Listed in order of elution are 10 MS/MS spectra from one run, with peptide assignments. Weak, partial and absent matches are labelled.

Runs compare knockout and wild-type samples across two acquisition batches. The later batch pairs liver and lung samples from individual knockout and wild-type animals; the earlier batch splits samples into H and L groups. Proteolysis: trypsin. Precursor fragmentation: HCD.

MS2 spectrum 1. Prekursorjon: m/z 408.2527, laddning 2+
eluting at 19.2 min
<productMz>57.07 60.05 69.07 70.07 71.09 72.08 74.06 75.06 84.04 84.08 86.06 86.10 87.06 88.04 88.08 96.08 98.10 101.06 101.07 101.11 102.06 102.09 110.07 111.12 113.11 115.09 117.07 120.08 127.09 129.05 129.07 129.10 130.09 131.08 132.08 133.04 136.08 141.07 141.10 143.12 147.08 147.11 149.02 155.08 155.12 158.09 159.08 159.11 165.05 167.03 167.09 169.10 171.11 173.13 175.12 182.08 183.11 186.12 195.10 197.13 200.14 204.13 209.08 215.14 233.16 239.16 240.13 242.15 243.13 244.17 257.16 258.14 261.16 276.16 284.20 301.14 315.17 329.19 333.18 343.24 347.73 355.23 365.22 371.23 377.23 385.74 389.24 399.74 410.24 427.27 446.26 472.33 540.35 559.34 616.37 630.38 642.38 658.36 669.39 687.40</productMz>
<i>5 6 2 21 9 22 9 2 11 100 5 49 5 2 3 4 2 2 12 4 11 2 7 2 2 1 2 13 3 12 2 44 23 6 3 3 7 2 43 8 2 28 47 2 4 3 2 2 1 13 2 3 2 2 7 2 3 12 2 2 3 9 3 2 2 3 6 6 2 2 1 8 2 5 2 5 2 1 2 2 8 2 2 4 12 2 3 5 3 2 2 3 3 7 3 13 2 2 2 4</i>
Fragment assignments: no assignments
Best candidate: unidentified

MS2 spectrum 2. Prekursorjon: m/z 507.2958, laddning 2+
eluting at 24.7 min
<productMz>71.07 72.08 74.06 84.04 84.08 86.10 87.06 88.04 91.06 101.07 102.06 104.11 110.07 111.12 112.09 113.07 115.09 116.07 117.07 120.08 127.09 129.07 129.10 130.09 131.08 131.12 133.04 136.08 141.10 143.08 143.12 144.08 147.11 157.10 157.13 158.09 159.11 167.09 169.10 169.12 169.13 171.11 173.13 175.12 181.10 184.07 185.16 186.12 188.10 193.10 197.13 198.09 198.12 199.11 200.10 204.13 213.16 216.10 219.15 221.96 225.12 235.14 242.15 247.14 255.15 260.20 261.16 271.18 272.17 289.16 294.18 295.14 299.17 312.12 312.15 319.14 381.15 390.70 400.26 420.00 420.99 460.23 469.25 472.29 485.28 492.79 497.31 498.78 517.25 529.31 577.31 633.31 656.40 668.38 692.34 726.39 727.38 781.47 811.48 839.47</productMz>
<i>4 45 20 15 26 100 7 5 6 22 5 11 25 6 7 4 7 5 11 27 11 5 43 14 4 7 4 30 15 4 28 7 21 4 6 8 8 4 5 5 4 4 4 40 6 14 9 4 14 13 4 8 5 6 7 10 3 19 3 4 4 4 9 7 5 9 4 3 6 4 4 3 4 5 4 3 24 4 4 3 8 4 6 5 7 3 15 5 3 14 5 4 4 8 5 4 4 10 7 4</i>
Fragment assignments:
86.10: Imm-L/I
175.12: y_1
216.10: b_2
188.10: a_2
529.31: y_5
117.07: a_1
781.47: y_7-NH3
198.09: b_2-H2O
158.09: y_1-NH3
668.38: y_6-NH3
811.48: a_8
112.09: Imm-R-NH3
485.28: b_4
498.78: precursor-NH3++
839.47: b_8
726.39: b_7
271.18: y_2-NH3
Best candidate: [Carbamidomethyl]-SALRPSGLR
P(correct): 0.35
Also possible: another sequence or form - 0.65

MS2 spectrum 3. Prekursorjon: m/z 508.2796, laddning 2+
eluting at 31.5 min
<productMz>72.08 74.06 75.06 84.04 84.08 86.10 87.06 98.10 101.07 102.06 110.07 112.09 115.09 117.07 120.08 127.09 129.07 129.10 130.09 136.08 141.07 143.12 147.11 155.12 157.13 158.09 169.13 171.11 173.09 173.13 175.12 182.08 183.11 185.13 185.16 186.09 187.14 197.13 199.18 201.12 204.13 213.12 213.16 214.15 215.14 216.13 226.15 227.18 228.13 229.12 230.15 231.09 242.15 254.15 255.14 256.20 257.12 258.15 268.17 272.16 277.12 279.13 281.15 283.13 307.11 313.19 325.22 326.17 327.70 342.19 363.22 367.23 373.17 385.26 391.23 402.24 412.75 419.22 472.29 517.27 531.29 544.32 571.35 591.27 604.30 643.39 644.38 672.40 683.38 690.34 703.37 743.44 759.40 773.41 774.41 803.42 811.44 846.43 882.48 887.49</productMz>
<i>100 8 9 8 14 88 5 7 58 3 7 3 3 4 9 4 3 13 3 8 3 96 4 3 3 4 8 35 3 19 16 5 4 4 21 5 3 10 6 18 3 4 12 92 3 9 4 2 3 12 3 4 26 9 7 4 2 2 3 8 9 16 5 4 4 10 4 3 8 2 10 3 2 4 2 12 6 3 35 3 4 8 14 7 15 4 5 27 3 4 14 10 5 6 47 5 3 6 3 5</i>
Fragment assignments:
72.08: Imm-V
143.12: int(AV-CO)
214.15: a_2
86.10: Imm-L/I
101.07: a_1
774.41: y_7
171.11: int(AV)
242.15: b_2
201.12: int(DL-CO)
175.12: y_1
604.30: y_5
703.37: y_6
229.12: int(DL)
402.24: y_3
313.19: b_3
87.06: Imm-N
887.49: y_8
185.13: int(LA)
158.09: y_1-NH3
228.13: int(LN)
129.07: b_1
112.09: Imm-R-NH3
517.27: y_4
157.13: int(LA-CO)
373.17: int(AVSD)
Best candidate: [Carbamidomethyl]-ALAVSDLNR
P(correct): 0.85
Also possible: another sequence or form - 0.15
Calculated monoisotopic mass: 1014.5458 Da
Share of listed intensity explained: 57%
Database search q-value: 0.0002

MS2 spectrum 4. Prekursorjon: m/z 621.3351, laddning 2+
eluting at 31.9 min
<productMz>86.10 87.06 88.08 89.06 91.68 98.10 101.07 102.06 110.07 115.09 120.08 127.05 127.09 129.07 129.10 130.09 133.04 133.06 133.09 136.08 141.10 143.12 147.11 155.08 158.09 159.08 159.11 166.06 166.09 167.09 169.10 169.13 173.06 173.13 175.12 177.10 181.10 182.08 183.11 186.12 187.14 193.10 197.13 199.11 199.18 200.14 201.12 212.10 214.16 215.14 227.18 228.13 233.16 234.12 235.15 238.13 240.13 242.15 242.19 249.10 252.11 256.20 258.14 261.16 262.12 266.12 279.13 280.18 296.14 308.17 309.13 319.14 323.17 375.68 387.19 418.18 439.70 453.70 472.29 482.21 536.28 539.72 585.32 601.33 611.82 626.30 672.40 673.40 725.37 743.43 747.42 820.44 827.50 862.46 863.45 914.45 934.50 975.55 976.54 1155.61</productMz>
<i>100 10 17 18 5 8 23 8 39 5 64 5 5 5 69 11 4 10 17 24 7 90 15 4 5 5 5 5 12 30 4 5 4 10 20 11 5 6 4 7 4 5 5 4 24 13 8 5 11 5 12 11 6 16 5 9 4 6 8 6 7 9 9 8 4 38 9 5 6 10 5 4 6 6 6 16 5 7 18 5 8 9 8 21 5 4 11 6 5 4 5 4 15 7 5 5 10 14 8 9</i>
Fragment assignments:
86.10: Imm-L/I
143.12: a_1
129.10: y_1-H2O
120.08: Imm-F
110.07: Imm-H
101.07: Imm-Q
147.11: y_1
130.09: y_1-NH3
87.06: Imm-N
308.17: b_2
934.50: y_8
258.14: y_2-H2O
536.28: y_9++
102.06: Imm-E
673.40: y_6
387.19: y_3-NH3
725.37: b_6
280.18: a_2
820.44: y_7
626.30: b_5
319.14: int(NFG)
Best candidate: [Carbamidomethyl]-IHNFGVIQEK
P(correct): 0.70
Also possible: another sequence or form - 0.30

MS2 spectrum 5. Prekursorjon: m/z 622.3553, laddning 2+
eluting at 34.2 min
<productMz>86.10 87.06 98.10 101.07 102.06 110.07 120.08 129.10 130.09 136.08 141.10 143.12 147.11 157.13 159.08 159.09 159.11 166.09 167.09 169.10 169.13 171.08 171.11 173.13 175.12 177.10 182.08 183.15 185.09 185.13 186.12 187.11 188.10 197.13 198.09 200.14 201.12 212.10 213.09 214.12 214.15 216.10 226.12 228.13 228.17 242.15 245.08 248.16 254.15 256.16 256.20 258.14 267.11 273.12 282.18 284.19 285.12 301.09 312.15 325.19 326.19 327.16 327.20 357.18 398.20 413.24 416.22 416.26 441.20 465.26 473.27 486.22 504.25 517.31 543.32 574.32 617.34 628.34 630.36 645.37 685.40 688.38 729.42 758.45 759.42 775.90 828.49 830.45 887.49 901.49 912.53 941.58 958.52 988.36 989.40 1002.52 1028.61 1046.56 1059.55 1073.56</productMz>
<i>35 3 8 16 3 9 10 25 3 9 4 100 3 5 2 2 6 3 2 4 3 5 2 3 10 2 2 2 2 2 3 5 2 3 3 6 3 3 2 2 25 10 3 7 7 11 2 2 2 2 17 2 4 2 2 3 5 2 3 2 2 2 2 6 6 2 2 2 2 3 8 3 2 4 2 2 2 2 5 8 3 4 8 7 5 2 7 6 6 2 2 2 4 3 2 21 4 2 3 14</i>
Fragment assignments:
86.10: Imm-L/I
101.07: a_1
175.12: y_1
216.10: b_2
729.42: y_7
828.49: y_8
398.20: b_4-H2O
630.36: y_6
285.12: b_3-H2O
1028.61: y_10
198.09: b_2-H2O
188.10: a_2
543.32: y_5
941.58: y_9
Best candidate: [Carbamidomethyl]-ASSIVVSGTPIR
P(correct): 0.70
Also possible: another sequence or form - 0.30

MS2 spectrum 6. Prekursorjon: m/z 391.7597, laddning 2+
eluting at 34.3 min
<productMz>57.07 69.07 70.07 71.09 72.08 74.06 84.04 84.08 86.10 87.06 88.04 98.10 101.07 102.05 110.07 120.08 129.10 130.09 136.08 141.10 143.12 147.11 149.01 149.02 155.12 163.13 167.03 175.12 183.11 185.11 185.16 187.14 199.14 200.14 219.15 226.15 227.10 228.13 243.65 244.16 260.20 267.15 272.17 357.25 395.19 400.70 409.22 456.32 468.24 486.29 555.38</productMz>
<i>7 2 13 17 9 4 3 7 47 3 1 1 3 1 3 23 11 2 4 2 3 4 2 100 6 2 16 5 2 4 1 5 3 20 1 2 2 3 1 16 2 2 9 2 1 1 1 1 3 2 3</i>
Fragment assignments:
86.10: Imm-L/I
200.14: a_2
244.16: y_2
70.07: Imm-P
129.10: y_1-H2O
72.08: Imm-V
84.08: Imm-K-NH3
147.11: y_1
87.06: a_1
228.13: b_2
555.38: y_5
226.15: y_2-H2O
130.09: y_1-NH3
357.25: y_3
456.32: y_4
Best candidate: NLVVIPK
P(correct): 0.60
Also possible: [Carbamidomethyl]-GIVVIPK - 0.25; another sequence or form - 0.15

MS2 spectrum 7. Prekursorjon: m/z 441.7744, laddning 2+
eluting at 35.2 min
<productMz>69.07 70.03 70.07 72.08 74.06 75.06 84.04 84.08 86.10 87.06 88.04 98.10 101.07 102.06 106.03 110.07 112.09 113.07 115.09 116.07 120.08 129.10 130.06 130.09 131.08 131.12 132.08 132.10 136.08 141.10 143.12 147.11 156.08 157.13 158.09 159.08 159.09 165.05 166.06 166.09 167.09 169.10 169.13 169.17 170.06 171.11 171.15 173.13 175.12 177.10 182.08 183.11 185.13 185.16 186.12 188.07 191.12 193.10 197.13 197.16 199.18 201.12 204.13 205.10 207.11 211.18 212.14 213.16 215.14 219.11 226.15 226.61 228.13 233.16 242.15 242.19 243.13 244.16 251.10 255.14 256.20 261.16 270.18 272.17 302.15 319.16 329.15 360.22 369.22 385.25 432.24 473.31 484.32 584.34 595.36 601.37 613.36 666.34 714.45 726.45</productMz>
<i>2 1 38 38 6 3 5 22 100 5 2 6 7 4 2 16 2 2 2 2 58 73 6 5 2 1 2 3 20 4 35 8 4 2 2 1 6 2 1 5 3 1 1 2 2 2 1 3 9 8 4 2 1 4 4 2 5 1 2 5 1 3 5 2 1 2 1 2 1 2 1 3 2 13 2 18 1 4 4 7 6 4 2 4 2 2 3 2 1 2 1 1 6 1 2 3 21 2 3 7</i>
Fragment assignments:
86.10: Imm-L/I
129.10: a_1
70.07: Imm-P
72.08: Imm-V
613.36: y_5
242.19: a_2
175.12: y_1
726.45: y_6
255.14: y_2-NH3
484.32: y_4
84.04: Imm-E-H2O
102.06: Imm-E
185.16: int(VL-CO)
272.17: y_2
270.18: b_2
385.25: y_3
595.36: y_5-H2O
158.09: y_1-NH3
213.16: int(VL)
112.09: Imm-R-NH3
215.14: int(IE-CO)
243.13: int(IE)
Best candidate: [Carbamidomethyl]-VIEVLPR
P(correct): 0.75
Also possible: another sequence or form - 0.25

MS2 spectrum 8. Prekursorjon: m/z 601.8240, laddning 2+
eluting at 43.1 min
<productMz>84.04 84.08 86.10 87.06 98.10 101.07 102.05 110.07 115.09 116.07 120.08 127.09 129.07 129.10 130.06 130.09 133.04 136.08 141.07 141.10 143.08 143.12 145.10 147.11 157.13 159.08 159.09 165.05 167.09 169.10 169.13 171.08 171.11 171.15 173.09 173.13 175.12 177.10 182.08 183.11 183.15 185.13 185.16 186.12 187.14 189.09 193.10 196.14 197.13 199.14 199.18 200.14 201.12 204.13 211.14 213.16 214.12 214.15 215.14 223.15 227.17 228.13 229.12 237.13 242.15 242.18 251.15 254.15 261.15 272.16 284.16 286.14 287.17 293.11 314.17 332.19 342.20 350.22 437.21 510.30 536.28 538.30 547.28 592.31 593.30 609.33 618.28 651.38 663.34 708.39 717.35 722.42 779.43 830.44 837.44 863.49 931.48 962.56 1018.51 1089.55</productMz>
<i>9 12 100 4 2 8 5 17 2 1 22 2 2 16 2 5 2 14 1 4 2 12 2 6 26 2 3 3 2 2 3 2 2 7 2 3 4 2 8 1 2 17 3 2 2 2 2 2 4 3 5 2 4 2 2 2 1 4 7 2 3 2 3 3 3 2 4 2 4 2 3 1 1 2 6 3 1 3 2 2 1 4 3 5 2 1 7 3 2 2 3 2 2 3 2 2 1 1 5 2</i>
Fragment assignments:
86.10: Imm-L/I
157.13: a_2
110.07: Imm-H
185.13: b_2
136.08: Imm-Y
143.12: int(LG-CO)
84.04: Imm-E-H2O
182.08: y_1
618.28: y_5
215.14: int(TL)
102.05: Imm-E
1018.51: y_9
251.15: int(HL)
197.13: int(TL-H2O)
185.16: int(LV-CO)
717.35: y_6
350.22: int(LVH)
830.44: y_7
237.13: int(VH)
171.11: int(LG)
1089.55: y_10
171.08: int(ST-H2O)
159.08: int(AS)
437.21: int(HLGE)
187.14: int(TL-CO)
223.15: int(HL-CO)
293.11: y_2-H2O
272.16: b_3
254.15: b_3-H2O
213.16: int(LV)
189.09: int(ST)
593.30: precursor-NH3++
722.42: b_7
141.07: int(AS-H2O)
536.28: y_10-H2O++
931.48: y_8
Best candidate: LASTLVHLGEY
P(correct): 0.95
Also possible: nothing close
Calculated monoisotopic mass: 1201.6343 Da
Share of listed intensity explained: 57%
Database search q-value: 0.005

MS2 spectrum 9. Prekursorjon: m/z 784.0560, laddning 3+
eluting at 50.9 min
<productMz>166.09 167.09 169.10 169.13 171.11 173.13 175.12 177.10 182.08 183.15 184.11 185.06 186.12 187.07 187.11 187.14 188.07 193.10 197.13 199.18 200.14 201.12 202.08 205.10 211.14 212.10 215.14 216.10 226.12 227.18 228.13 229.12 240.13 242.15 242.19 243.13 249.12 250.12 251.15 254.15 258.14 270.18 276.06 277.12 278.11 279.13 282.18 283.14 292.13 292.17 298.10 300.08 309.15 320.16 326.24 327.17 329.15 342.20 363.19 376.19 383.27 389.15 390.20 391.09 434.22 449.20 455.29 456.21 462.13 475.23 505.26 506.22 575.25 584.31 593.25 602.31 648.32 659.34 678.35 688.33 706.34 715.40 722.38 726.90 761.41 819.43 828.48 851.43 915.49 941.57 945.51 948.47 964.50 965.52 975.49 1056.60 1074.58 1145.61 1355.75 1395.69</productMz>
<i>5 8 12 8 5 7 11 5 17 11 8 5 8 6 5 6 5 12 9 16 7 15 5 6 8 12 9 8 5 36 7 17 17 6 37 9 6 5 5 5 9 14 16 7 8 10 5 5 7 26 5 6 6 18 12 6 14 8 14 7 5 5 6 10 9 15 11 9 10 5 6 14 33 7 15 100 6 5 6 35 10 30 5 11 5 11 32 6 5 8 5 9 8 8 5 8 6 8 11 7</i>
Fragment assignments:
602.31: y_6
688.33: b_6-H2O
575.25: b_5-H2O
828.48: y_8
715.40: y_7
292.17: a_2
320.16: b_2
240.13: int(PAA)
449.20: b_3
593.25: b_5
506.22: b_4
363.19: y_3
819.43: b_7
455.29: int(DILI)
391.09: int(DC[Carbamidomethyl]D)
706.34: b_6
462.13: int(ADC[Carbamidomethyl]D)
434.22: y_4
258.14: y_2-H2O
456.21: int(PAASE)
948.47: b_8
941.57: y_9
1056.60: y_10
342.20: int(DIL)
584.31: y_6-H2O
505.26: y_5
327.17: int(PAAS)
282.18: int(IPA)
389.15: int(C[Carbamidomethyl]DI)
Best candidate: [Carbamidomethyl]-VYEGSILEADC[Carbamidomethyl]DILIPAASEK
P(correct): 0.75
Also possible: another sequence or form - 0.25

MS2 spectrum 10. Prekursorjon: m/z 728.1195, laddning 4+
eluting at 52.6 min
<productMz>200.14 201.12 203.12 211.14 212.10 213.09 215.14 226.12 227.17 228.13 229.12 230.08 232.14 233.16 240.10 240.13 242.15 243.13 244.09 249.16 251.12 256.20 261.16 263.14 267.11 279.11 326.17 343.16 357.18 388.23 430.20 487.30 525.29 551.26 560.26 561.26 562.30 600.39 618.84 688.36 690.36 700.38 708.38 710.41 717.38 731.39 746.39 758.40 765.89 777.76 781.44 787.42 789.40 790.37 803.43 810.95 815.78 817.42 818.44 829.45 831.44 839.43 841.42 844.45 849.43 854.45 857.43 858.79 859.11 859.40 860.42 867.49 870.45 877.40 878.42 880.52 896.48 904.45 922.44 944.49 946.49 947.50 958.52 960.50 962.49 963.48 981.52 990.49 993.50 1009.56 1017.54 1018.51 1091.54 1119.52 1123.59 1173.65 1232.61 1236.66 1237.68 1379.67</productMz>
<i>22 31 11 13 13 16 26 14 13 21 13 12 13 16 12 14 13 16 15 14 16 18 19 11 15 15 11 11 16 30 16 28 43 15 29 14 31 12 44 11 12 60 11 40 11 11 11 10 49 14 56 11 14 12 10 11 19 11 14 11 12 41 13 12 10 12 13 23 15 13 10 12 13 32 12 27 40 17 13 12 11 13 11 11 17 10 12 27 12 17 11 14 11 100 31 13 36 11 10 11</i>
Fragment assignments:
1119.52: b_10
700.38: y_13++
781.44: y_8
765.89: y_14++
618.84: y_12++
525.29: y_5
839.43: y_15++
710.41: y_7
1232.61: b_11
877.40: b_8
1123.59: y_11
201.12: int(SL)
562.30: y_11++
388.23: y_4
560.26: b_10++
880.52: y_9
990.49: b_9
215.14: int(LE-CO)
200.14: int(LN-CO)
228.13: int(LN)
261.16: y_8+++
962.49: a_9
1009.56: y_10
251.12: int(FM-CO)
243.13: int(LE)
430.20: b_8-H2O++
357.18: int(LNE)
244.09: int(NE)
279.11: int(FM)
551.26: b_10-H2O++
859.40: b_8-H2O
841.42: b_22+++
229.12: int(EV)
232.14: y_2
790.37: b_7
230.08: b_2
1236.66: y_12
1379.67: b_12
1091.54: b_19-H2O++
343.16: int(NEV)
960.50: y_17++
860.42: b_23+++
Best candidate: [Carbamidomethyl]-DGTTRTTSLELFMYLNEVAGKHGVGR
P(correct): 0.35
Also possible: D[Carbamidomethyl]GTTRTTSLELFMYLNEVAGKHGVGR - 0.20; another sequence or form - 0.45